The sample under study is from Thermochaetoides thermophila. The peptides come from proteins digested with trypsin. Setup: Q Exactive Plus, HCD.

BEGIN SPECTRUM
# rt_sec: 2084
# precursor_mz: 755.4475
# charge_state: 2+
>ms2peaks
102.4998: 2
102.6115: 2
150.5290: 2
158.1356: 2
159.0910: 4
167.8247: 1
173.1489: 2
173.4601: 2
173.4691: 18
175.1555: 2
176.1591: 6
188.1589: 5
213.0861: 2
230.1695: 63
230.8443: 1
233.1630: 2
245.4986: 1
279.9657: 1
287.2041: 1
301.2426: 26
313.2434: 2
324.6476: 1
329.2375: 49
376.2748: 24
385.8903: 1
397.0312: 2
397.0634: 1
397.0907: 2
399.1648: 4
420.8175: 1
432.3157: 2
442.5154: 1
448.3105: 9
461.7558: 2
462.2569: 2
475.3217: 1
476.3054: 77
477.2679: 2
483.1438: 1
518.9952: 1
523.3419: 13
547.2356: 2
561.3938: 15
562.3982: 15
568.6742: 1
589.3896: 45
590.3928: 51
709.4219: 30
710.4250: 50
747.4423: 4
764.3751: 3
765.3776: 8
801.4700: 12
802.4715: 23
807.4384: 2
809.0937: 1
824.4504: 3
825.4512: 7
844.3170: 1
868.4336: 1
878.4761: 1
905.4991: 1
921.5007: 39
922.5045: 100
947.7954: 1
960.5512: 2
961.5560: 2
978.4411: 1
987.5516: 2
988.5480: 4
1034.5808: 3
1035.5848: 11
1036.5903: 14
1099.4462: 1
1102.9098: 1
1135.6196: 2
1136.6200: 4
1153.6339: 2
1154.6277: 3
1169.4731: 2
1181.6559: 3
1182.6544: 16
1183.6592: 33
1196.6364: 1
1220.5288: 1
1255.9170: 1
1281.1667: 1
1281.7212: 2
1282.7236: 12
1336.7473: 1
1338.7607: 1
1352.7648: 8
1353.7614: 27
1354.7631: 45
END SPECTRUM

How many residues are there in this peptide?
Residue count: 8.

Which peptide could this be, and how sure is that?
[+229.1629]-VFIPDWFK[+229.1629]
Match confidence: 99%

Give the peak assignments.
y1 376.2748
y2 523.3419
y3 709.4219
y4 824.4504
y5 921.5007
y6 1034.5808
y7 1181.6559
b1 329.2375
b2 476.3054
b3 589.3896
b5 801.4700
b6 987.5516
a1 301.2426
a2 448.3105
a3 561.3938
internal-PDW 399.1648
imm. W 159.0910
cleaved tag 230.1695